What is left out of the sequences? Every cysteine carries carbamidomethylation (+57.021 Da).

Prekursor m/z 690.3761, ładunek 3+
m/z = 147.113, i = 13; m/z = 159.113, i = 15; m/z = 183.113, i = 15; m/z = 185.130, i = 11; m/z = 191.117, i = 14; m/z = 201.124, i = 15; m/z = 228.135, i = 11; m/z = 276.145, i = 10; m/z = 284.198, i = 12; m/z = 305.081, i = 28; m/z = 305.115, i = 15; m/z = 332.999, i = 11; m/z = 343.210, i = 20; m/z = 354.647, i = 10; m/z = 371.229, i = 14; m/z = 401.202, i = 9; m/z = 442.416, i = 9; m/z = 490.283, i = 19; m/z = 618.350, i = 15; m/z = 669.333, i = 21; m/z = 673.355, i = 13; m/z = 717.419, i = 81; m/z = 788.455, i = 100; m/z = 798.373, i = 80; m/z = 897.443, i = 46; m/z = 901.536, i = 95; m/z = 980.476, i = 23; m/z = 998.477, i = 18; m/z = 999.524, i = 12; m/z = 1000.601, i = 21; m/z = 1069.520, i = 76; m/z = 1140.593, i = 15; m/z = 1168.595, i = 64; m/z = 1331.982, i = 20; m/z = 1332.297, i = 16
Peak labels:
147.113 → y1
159.113 → y3++
183.113 → int SL-H2O
185.130 → b2
201.124 → int SL
284.198 → int VAI
371.229 → int SLGI
717.419 → y7
901.536 → y9
980.476 → b11-H2O
998.477 → b11
1000.601 → y10
1069.520 → b12
1140.593 → a13
1168.595 → b13
Assignment: LATFGGAGGQ(deam)HAVAIAESLGIK
Assignment confidence: medium, 65%
Could also be: LATFGGAGGQHAVAIAESLGIK with an M+1 precursor [very low, 10%]
Deamidation and a 13C precursor both add about 1 Da.
Observed mass: 2068.106 Da

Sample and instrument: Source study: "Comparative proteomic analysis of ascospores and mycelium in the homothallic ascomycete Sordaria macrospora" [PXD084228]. Biological source: Sordaria macrospora. The peptides result from digestion with trypsin. These are HCD spectra acquired on Q Exactive HF.